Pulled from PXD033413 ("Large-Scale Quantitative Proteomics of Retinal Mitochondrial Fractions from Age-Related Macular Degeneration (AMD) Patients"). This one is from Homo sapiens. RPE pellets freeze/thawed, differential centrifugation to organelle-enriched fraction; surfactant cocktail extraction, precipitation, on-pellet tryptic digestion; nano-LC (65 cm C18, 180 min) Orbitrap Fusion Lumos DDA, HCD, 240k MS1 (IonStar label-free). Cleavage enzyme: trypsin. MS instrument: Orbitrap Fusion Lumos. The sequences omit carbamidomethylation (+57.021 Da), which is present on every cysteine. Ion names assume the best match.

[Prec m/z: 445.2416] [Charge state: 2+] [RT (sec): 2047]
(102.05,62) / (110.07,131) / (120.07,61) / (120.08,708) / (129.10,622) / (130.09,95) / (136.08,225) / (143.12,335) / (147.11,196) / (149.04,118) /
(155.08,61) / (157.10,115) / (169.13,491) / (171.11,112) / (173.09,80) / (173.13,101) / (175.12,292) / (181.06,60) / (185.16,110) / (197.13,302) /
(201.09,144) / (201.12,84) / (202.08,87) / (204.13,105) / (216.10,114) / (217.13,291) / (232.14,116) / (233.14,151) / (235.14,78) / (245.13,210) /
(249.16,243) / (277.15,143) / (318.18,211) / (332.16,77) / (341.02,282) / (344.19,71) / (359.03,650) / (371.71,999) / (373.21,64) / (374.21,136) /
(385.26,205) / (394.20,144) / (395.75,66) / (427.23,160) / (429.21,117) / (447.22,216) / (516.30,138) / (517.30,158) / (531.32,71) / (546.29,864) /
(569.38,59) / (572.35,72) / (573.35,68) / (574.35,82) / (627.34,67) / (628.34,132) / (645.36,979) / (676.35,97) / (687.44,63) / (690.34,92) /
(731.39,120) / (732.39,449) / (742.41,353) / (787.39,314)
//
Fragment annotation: 147.11 (y1 +K), 204.13 (y2 +G), 318.18 (y3 +N), 447.22 (y4 +E), 546.29 (y5 +V), 645.36 (y6 +V), 742.41 (y7 +P), 371.71 (y7²⁺), 245.13 (b2 +FP), 344.19 (b3 +V), 129.10 (y1-H2O), 130.09 (y1-NH3), 429.21 (y4-H2O), 627.34 (y6-H2O), 217.13 (a2), 169.13 (internal PV-CO), 197.13 (internal PV), 102.05 (E immonium), 120.08 (F immonium)
Leading candidate: FPVVENGK
Confidence: 99%
Alternatives: none
Theoretical neutral mass: 888.4705 Da
Matched intensity: 51%
Bonds covered: 7 of 7
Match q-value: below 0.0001
Protein: Membrane cofactor protein (CD46, P15529)
Position in protein: 230-237
Organism: Homo sapiens
Precursor neutral mass: 888.469 Da
Order not fixed by the main ion series: none